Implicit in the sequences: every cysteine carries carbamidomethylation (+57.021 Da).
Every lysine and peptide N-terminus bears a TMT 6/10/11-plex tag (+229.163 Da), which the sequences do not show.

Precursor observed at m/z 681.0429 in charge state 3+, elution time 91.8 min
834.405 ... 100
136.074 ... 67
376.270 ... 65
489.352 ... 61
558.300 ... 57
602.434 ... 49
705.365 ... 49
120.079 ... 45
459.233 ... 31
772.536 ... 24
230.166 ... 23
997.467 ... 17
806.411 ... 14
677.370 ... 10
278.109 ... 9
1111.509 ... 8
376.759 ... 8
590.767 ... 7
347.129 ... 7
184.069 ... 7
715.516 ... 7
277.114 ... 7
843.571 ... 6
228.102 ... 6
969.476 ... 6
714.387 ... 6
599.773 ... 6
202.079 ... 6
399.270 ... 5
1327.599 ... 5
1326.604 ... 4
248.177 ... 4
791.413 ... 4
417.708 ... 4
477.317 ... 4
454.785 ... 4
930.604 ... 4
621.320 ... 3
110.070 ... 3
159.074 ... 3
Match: GGDVFEYNSAGLLIK
Conf.: 99%
Next best: none close
Modifications: only the fixed ones
Elemental formula: C88[13C]8H151N19[15N]2O27
Calculated mass: 2040.1297 Da
Precursor mass error: -11.2 ppm
Backbone bonds with an ion: 12 of 14
Peak annotations: b6 = 834.405, imm(Y) = 136.074, y1 = 376.270, y2 = 489.352, b4 = 558.300, y3 = 602.434, b5 = 705.365, imm(F) = 120.079, b3 = 459.233, y5 = 772.536, tag ion = 230.166, b7 = 997.467, a6 = 806.411, a5 = 677.370, int. YN = 278.109, b8 = 1111.509, int. NS-H2O = 184.069, y4 = 715.516, int. FE = 277.114, y6 = 843.571, a7 = 969.476, int. NS = 202.079, b11 iso1 = 1327.599, b11 = 1326.604, y7 = 930.604, int. SA = 159.074

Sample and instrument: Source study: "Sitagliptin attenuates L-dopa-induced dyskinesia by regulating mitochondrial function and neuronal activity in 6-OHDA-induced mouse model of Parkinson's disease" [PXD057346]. The sample analysed here came from Mus musculus. Sample conditions: run type: fraction series; material: striatum; mixed conditions: vehicle + L-dopa and sitagliptin + L-dopa; fraction: fraction 05. Cleavage enzyme: trypsin. Recorded with HCD fragmentation (instrument: Orbitrap Exploris 240).